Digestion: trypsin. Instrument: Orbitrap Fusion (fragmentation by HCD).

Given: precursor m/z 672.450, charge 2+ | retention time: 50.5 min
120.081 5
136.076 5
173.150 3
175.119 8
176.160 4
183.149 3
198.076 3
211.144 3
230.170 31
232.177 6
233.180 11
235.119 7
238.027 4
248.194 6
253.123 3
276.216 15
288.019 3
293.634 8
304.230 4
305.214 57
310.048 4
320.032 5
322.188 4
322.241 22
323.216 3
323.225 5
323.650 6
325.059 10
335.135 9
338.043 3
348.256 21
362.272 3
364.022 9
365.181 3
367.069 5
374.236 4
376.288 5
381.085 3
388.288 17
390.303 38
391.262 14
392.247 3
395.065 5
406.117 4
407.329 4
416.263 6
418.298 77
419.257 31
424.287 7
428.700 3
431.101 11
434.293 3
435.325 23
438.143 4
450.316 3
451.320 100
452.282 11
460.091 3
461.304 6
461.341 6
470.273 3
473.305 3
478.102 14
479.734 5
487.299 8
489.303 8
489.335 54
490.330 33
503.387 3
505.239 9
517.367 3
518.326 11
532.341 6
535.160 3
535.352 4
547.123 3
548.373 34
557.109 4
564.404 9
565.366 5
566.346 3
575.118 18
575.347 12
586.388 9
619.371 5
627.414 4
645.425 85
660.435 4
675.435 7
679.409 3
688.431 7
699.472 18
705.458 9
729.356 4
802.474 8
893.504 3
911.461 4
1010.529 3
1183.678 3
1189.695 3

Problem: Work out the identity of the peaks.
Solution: 305.214 tag ion | 390.303 a1 | 418.298 b1 | 434.293 y1-NH3 | 451.320 y1 | 461.341 a2 | 489.335 b2 | 548.373 y2 | 586.388 b3 | 627.414 y3-H2O | 645.425 y3 | 699.472 b4

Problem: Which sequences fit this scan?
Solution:
* [+304.2071]-LAPIPPK[+304.2071] - 95%

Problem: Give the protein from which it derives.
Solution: Rho GTPase-activating protein 44 (Arhgap44, F1LQX4), residues 647 to 653.

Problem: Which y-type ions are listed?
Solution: y1, y2 and y3.

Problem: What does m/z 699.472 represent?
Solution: Peak m/z 699.472 -> b4: the first 4 residues (LAPI), charge 1+.

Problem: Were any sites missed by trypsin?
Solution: No site was missed.